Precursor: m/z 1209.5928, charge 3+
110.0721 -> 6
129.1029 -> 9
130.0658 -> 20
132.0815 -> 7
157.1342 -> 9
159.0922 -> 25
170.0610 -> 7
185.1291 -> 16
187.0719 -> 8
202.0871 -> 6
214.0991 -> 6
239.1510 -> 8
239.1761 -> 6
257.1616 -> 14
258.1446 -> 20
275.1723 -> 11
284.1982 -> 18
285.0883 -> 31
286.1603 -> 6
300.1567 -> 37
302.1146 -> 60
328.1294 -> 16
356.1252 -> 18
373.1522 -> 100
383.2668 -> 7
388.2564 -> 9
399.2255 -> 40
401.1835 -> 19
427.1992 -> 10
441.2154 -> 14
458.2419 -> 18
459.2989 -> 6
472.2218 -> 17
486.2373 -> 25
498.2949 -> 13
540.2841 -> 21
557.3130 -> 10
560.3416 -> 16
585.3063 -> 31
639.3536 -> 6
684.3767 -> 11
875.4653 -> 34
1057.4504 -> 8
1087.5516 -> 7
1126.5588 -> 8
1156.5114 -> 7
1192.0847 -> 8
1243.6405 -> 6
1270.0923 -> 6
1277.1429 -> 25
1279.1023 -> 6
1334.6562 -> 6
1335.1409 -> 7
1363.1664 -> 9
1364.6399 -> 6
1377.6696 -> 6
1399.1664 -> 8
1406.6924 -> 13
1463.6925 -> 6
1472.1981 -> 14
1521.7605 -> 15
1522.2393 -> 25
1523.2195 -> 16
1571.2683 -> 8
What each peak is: 275.17: y2 | 388.26: y3 | 459.30: y4 | 560.34: y5 | 875.47: y7 | 1087.55: y9 | 1243.64: y10 | 1126.56: y19++ | 1192.08: y20++ | 1277.14: y22++ | 1334.66: y23++ | 1363.17: y24++ | 1406.69: y25++ | 1472.20: y26++ | 1571.27: y28++ | 302.11: b2 | 373.15: b3 | 486.24: b4 | 585.31: b5 | 684.38: b6 | 129.10: y1-H2O | 257.16: y2-H2O | 258.14: y2-NH3 | 1463.69: y26-NH3++ | 458.24: a4 | 557.31: a5 | 157.13: int. AL-CO | 185.13: int. AL | 187.07: int. DA | 284.20: int. ALV | 300.16: int. DAL | 383.27: int. ALVV | 399.23: int. DALV | 110.07: H immonium | 159.09: W immonium
Top hit: WDALVVMSGDGLMHEVVNGLMERPDWETAIQK (confident, 99%)
Formula: C159H248N42O49S3
Calculated mass: 3625.7367 Da
Cleavages seen: 18 of 31
Observed mass: 3625.757 Da

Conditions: The sample was sourced from Homo sapiens. Digestion of the proteins employed trypsin. Peptide fragmentation: HCD.